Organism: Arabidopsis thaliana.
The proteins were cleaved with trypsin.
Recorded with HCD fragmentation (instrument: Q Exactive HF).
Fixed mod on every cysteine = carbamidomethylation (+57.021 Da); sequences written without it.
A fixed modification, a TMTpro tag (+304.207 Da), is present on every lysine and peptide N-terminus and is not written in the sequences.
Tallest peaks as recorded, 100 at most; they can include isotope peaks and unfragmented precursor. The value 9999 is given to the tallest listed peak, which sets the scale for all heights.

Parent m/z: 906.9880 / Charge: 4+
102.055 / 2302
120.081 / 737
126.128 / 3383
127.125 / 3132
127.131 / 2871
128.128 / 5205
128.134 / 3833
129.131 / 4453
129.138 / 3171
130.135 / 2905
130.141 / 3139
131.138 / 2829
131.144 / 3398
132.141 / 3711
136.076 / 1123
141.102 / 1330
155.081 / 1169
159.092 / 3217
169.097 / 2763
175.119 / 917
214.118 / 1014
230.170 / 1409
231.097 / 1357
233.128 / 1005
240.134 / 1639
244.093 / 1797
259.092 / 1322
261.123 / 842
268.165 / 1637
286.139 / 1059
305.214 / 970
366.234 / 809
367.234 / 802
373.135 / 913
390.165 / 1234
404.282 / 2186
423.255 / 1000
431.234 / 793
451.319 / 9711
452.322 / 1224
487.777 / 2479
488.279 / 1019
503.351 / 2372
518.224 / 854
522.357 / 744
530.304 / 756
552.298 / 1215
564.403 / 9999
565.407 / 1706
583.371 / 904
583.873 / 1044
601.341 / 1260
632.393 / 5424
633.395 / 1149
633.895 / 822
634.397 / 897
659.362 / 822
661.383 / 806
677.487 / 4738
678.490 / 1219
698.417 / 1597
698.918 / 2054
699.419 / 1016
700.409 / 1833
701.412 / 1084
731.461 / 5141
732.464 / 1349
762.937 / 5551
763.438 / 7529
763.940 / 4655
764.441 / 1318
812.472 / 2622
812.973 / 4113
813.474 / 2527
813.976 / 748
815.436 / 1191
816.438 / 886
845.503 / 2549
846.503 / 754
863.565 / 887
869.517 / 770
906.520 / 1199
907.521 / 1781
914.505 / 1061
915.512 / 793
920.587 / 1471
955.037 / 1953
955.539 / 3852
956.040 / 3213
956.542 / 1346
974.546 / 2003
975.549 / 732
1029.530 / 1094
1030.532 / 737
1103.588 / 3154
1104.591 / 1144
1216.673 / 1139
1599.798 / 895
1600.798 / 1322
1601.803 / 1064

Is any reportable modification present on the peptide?
None.

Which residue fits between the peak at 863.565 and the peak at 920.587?
Taking the difference yields 57.022, in agreement with glycine (G), residue mass 57.021.

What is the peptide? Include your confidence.
VVEVNEELTESPGLVNSSPYEQGWIIK 99%

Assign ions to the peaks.
564.403: y2+, 451.319: y1+, 632.393: b3+, 128.128: tag reporter, 731.461: b4+, 677.487: y3+, 129.131: tag reporter, 128.134: tag reporter, 132.141: tag reporter, 131.144: tag reporter, 126.128: tag reporter, 159.092: immonium W, 129.138: tag reporter, 1103.588: b7+, 130.141: tag reporter, 127.125: tag reporter, 130.135: tag reporter, 127.131: tag reporter, 131.138: tag reporter, 845.503: b5+, 503.351: b2+, 102.055: immonium E, 404.282: b1+, 974.546: b6+, 565.407: y2+ M+1, 268.165: int PGL, 920.587: y5+, 732.464: b4+ M+1, 390.165: int PYE, 452.322: y1+ M+1, 678.490: y3+ M+1, 633.395: b3+ M+1, 1104.591: b7+ M+1, 1216.673: b8+, 136.076: immonium Y, 305.214: intact tag, 373.135: int NEE, 634.397: b3+ M+2, 863.565: y4+, 518.224: int PYEQ, 367.234: int PGLV, 846.503: b5+ M+1, 975.549: b6+ M+1